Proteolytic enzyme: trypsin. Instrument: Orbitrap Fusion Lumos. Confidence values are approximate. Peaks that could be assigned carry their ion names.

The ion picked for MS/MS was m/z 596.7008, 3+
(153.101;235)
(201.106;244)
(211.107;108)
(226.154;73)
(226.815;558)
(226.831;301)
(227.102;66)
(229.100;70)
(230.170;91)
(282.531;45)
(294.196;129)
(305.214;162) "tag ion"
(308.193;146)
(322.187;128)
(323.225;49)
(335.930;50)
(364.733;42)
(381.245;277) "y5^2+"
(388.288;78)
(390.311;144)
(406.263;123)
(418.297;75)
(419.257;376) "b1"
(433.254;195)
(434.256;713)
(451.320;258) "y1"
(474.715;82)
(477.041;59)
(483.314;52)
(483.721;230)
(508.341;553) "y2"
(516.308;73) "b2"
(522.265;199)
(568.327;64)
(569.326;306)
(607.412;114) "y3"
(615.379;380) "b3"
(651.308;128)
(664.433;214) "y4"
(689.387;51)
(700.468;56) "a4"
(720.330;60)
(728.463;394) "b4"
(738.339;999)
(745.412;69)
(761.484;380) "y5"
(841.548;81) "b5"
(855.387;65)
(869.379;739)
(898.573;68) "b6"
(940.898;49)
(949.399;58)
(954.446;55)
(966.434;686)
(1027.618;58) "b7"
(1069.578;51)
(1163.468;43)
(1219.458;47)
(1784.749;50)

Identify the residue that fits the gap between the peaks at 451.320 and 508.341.
A difference of 57.021 is observed; it matches glycine (G), residue mass 57.021.

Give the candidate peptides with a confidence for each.
(tmtpro)-NPVLIGEPGVGK(tmtpro)
Est. probability: 99%

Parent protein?
Chaperone protein ClpB (clpB, Q6MIV0), residues 197 to 208.

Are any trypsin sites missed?
It has none.

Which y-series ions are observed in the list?
y1, y2, y3, y4 and y5.

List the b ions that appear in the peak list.
b1, b2, b3, b4, b5, b6 and b7.